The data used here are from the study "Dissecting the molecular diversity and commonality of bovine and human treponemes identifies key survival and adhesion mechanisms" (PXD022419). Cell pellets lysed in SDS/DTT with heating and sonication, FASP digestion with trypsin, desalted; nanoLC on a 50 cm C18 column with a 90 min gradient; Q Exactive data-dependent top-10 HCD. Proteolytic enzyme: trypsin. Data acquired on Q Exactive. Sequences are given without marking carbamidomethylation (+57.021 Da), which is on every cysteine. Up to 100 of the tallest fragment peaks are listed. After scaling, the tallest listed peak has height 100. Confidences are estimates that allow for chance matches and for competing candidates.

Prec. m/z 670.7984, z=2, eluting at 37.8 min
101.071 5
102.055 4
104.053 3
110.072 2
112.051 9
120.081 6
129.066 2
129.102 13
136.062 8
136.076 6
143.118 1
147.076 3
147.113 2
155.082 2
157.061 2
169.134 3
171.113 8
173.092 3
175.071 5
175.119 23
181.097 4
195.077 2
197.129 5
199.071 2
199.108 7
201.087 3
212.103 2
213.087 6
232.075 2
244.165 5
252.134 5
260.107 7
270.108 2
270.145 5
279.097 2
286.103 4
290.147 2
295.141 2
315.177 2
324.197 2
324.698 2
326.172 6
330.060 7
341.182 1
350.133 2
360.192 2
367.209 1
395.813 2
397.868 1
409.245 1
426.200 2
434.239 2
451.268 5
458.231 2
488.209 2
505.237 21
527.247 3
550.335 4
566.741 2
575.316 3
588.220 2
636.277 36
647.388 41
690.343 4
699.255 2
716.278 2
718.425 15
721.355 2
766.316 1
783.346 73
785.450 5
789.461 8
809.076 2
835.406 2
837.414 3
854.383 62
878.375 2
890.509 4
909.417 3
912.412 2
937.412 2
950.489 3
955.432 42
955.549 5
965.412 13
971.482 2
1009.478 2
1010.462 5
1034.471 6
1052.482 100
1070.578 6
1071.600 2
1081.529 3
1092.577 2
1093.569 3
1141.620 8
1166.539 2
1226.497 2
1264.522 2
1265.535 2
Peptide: SSNPTAFMSQDR
Certainty: almost certain
Could also be: none
Mods: none | Matched intensity: 59% | Observed mass: 1339.582 Da
Fragment matches:
ion	m/z
immonium Q	101.071
immonium M	104.053
immonium F	120.081
a2	147.076
TA-H2O internal	155.082
b2-H2O	157.061
PT-CO internal	171.113
TA internal	173.092
b2	175.071
y1	175.119
PT-H2O internal	181.097
PT internal	199.108
NP internal	212.103
PTA-H2O internal	252.134
PTA internal	270.145
y2	290.147
y4-NH3	488.209
y4	505.237
y5	636.277
y6-NH3	766.316
y6	783.346
y7	854.383
y8-H2O	937.412
y8	955.432
y9-H2O	1034.471
y9	1052.482
Further peaks fit a co-eluting peptide: ACNNQQAESDTAAPVYIR, 3+, precursor 669.98. Ions: b2 232.075, y3 451.268, y4 550.335, b5 588.220, y5 647.388, b6 716.278, y6 718.425, y7 789.461, y8 890.509